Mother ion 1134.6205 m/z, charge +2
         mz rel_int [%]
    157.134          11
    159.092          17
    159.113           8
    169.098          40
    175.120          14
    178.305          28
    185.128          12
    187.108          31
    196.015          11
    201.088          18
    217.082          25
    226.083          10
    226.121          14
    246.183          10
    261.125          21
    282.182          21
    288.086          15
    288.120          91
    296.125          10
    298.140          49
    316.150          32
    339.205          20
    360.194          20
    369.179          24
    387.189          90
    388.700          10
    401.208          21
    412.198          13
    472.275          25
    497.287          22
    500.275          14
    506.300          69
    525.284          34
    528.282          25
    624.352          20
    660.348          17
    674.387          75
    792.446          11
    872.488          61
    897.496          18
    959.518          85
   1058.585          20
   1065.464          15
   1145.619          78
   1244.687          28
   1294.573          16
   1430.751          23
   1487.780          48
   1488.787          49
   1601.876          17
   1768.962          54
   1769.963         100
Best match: VSEAIPALGWVSVSPTPAPYVK - confident
Modifications: none
Formula: C107H166N24O30
Precursor error: +2.8 ppm
Intensity explained: 82%
Precursor neutral mass: 2267.226 Da
Peptide ends: one end was not made by the enzyme
Fragment matches: y2 +VK (246.183) | y4 +PY (506.300) | y6 +PA (674.387) | y8 +PT (872.488) | y9 +S (959.518) | y10 +V (1058.585) | y11 +S (1145.619) | y12 +V (1244.687) | y14 +GW (1487.780) | y17 +PAL (1768.962) | b2 +VS (187.108) | b3 +E (316.150) | b4 +A (387.189) | b5 +I (500.275) | b2-H2O (169.098) | b3-H2O (298.140) | b4-H2O (369.179) | a2 (159.113) | a5 (472.275) | int. AI-CO (157.134) | int. AI (185.128) | int. EA (201.088) | int. SE (217.082) | int. PY (261.125) | int. AIP (282.182) | int. SEA (288.120) | int. PALG (339.205) | int. PYV (360.194) | int. PALGW (525.284) | int. PAPYV (528.282) | int. PALGWV (624.352) | W immonium (159.092) | y14 M+1 (1488.787) | y17 M+1 (1769.963)

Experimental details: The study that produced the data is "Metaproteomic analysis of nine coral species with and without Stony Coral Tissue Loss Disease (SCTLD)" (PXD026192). Recorded for this sample: organism: Pseudodiploria clivosa; material: coral nubbin (tissue with skeleton). Proteins were cut into peptides with trypsin. Tandem mass spectra were obtained on Orbitrap Fusion Lumos.